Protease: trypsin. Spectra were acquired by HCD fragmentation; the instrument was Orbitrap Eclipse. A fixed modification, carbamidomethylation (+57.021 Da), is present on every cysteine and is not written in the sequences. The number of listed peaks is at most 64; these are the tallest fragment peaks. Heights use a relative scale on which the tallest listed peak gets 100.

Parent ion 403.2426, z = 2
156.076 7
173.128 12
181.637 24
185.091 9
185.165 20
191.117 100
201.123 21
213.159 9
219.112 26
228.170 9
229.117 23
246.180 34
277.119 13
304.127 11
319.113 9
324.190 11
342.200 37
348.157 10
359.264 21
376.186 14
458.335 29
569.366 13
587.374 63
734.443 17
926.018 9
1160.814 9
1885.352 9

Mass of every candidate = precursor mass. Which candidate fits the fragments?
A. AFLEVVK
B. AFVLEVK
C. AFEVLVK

Result: C, AFEVLVK. How many b and y ions does each candidate match? 4 for A, 4 for B and 7 for C.

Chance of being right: 99%
Peak labels: int VL-28 185.165, a2 191.117, int EV-28 201.123, int VL 213.159, b2 219.112, y2-18 228.170, int EV 229.117, y2 246.180, int FE 277.119, int EVL-18 324.190, int EVL 342.200, b3 348.157, y3 359.264, int FEV 376.186, y4 458.335, y5-18 569.366, y5 587.374, y6 734.443